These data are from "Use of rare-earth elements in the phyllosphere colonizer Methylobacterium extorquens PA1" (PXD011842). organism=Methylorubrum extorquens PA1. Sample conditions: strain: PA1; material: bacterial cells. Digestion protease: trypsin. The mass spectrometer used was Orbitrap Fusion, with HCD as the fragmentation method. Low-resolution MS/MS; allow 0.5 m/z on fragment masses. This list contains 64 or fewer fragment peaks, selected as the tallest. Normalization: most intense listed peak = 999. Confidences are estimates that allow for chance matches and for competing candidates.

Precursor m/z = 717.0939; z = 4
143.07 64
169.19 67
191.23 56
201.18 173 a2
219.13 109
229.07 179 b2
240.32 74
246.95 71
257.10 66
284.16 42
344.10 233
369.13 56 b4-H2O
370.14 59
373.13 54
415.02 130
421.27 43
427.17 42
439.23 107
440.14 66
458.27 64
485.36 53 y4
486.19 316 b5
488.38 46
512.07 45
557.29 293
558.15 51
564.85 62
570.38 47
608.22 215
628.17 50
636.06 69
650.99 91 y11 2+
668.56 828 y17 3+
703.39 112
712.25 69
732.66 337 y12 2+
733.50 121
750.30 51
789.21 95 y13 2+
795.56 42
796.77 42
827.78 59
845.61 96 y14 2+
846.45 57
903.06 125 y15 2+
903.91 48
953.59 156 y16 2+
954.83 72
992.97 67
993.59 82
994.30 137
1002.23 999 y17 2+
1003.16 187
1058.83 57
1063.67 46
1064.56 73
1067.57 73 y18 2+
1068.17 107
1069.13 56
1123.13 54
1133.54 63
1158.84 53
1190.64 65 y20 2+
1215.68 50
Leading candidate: VEGTVDMMPTDLIYHTYLGEDGRPR, 99%
Formula: C124H193N33O41S2
Theoretical neutral mass: 2864.3473 Da
Precursor mass error: -0.3 ppm
Share of listed intensity explained: 48%
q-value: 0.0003
Precursor neutral mass: 2864.346 Da
Residues the ladder does not order: V1-E2, G3-V5, D6-M7, H15-D21, G22-R25